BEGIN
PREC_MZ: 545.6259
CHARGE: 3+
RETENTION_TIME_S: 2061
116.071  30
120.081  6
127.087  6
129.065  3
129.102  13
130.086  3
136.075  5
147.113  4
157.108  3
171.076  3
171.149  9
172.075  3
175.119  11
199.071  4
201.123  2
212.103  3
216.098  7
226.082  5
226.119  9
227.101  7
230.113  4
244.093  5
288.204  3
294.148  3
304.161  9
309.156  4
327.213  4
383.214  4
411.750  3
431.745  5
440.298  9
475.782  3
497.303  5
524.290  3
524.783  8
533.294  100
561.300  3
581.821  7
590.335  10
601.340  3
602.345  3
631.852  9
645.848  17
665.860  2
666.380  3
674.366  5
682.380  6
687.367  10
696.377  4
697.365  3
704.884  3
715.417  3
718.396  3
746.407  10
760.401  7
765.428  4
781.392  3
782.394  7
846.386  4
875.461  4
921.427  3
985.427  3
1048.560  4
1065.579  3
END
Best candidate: RGLLPERQDPQTQP
Estimated probability: 99%
Lower-ranked matches: nothing close
Mods: none; Calculated monoisotopic mass: 1633.8536 Da; Matched intensity: 55%; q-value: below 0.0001; From protein: Uncharacterized protein (DPMN_088610, A0A9D4KUV9); Location: 146-159; Precursor neutral mass: 1633.856 Da
Interpreted peaks:
mz,ion
116.071,y1+
327.213,b3+
440.298,b4+
411.750,b7++
475.782,b8++
1065.579,b9+
533.294,b9++
581.821,b10++
645.848,b11++
696.377,b12++
760.401,b13++
226.119,y2-H2O+
227.101,y2-NH3+
1048.560,b9-NH3+
524.290,b9-H2O++
524.783,b9-NH3++
687.367,b12-H2O++
212.103,internal QT-H2O
216.098,internal QD-CO
230.113,internal QT
244.093,internal QD

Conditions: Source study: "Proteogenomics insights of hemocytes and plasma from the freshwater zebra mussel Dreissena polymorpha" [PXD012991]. Sample species: Dreissena polymorpha. The protease here was trypsin. For these measurements the instrument was Q Exactive.